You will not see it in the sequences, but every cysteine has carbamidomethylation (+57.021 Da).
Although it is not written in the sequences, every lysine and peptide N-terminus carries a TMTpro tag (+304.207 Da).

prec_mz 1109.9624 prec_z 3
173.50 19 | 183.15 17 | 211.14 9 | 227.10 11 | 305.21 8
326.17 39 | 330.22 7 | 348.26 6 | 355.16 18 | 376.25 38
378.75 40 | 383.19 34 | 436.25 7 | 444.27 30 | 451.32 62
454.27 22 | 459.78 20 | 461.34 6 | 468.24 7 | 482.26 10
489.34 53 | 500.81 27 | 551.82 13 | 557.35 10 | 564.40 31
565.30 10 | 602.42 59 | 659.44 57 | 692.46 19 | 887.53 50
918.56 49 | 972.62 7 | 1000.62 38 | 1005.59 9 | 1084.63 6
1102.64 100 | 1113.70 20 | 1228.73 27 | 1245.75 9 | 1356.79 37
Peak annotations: y1 (451.32) | y2 (564.40) | y3 (692.46) | y5 (918.56) | y5++ (459.78) | y6 (1005.59) | y7 (1102.64) | y7++ (551.82) | b1 (376.25) | b2 (489.34) | b3 (602.42) | b4 (659.44) | b6 (887.53) | b7 (1000.62) | b8 (1113.70) | b9 (1228.73) | b10 (1356.79) | y7-H2O (1084.63) | a1 (348.26) | a2 (461.34) | a7 (972.62) | internal PL-CO (183.15) | internal PL (211.14) | internal PE (227.10) | internal PLD (326.17) | internal PEQ (355.16) | internal PLDG (383.19) | internal PEQL (468.24) | internal PLDGV (482.26) | whole tag (305.21)
Ranked matches:
* AILGPMLLDQPLDGVTSSLPSPEQLK - 99%
Elemental formula: C137[13C]14H253N31[15N]4O45S
Precursor error: -0.1 ppm
Explained intensity: 83%
Cleavages seen: 15 of 25
Order taken from the database: P5-M6, P11-L19, P22-E23

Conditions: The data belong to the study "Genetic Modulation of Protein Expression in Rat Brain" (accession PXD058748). Source organism: Rattus norvegicus. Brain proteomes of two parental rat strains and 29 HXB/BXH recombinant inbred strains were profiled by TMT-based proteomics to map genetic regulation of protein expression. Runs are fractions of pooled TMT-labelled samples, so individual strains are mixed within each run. Recorded for this sample: material: whole brain. Proteins were subjected to digestion with trypsin. Measured on Orbitrap Fusion (HCD).